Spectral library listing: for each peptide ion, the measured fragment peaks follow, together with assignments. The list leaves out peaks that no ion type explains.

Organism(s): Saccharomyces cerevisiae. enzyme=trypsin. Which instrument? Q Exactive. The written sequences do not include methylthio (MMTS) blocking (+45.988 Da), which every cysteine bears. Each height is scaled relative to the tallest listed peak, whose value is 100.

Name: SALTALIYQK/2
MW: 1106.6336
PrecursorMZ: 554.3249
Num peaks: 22
84.0450 7 Imm-Q-NH3
84.0814 15 Imm-K-NH3
86.0970 100 Imm-L/I
101.0715 8 Imm-Q
129.1023 38 y1-H2O
130.0866 6 y1-NH3
131.0817 14 a2
136.0757 24 Imm-Y
147.1127 14 y1
159.0764 13 b2
244.1652 7 a3
258.1453 4 y2-NH3
272.1588 5 b3
275.1716 5 y2
286.1768 5 ALT internal
355.1965 4 b4-H2O
438.2344 13 y3
551.3168 7 y4
664.4026 7 y5
735.4382 11 y6
836.4870 14 y7
949.5696 3 y8
Probability correct: 99%

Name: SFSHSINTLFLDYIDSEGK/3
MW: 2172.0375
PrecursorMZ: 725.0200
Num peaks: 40
173.1279 10 SI-CO internal
187.1435 79 TL-CO internal
201.1231 13 SI internal
204.1337 22 y2
207.1120 13 a2
215.1380 19 TL internal
216.0971 5 NT internal
228.1340 5 IN internal
229.1181 15 LD internal
233.1641 35 LF-CO internal
251.1013 5 DY-CO internal
261.1593 15 LF internal
279.0965 12 DY internal
315.1644 20 y3-H2O
333.1764 6 y3
376.1876 19 FLD internal
392.1819 15 LDY internal
420.2072 51 y4
428.6990 17 b8-H2O++
437.7061 13 b8++
459.1964 13 b4
517.2241 5 y5-H2O
528.2236 10 b5-H2O
535.2352 71 y5
539.2519 5 FLDY internal
546.2319 13 b5
641.3002 19 b6-H2O
648.3167 47 y6
659.3140 23 b6
811.3777 54 y7
856.3890 55 b8-H2O
874.4021 49 b8
926.4073 100 y8
959.4933 14 a9
969.4763 39 b9-H2O
987.4886 38 b9
1039.4916 58 y9
1134.5522 23 b10
1186.5592 60 y10
1362.6643 11 b12
Probability correct: 99%